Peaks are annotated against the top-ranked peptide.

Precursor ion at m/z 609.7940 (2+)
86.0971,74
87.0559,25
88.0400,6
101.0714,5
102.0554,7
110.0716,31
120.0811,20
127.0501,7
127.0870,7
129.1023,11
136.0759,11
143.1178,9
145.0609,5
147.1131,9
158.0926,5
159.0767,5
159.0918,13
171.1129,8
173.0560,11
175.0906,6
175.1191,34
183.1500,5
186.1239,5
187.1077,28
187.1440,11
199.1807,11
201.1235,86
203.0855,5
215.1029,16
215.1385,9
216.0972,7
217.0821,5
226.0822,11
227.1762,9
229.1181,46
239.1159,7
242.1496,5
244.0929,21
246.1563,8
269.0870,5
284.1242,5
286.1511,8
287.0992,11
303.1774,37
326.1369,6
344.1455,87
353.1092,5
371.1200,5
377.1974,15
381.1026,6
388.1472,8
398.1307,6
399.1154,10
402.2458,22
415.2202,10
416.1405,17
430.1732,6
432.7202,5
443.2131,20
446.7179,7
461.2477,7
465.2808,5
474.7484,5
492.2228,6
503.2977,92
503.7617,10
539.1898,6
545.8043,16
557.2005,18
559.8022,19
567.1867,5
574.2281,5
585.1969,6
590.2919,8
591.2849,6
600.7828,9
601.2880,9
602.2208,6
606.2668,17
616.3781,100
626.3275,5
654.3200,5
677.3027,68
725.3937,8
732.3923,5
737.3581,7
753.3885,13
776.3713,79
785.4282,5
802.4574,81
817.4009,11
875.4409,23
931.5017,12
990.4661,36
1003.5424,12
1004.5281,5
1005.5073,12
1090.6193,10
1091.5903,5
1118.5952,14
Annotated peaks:
175.1191  y(1)
246.1563  y(2)
377.1974  y(3)
492.2228  y(4)
606.2668  y(5)
677.3027  y(6)
776.3713  y(7)
875.4409  y(8)
990.4661  y(9)
229.1181  b(2)
344.1455  b(3)
443.2131  b(4)
158.0926  y(1)-NH3
326.1369  b(3)-H2O
88.0400  a(1)
201.1235  a(2)
415.2202  a(4)
600.7828  precursor-H2O(2+)
86.0971  L/I immonium
87.0559  N immonium
601.2880  precursor-H2O(2+) isotope
Putative peptide: DLDVVANDMAR
Certainty: very strong, 99%
PTMs: none
Chemical formula: C49H83N15O19S
Monoisotopic mass: 1217.5710 Da
Backbone bonds with an ion: 9 of 10
Measured neutral mass: 1217.573 Da
Order not shown by the fragments: D1-L2
Probably mixed in: GDNEWITVGAR (2+, m/z 609.30): b(2) 173.0560, b(3) 287.0992, y(3) 303.1774, y(4) 402.2458, b(4) 416.1405, b(5) 602.2208, y(6) 616.3781, y(7) 802.4574, y(8) 931.5017

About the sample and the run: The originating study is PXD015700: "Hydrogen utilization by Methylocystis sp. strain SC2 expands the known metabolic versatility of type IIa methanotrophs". The sample material stems from Methylocystis hydrogenophila. Sample details: strain: SC2; material: cells. Digestion was done with trypsin. Measurements were performed with Q Exactive as the instrument.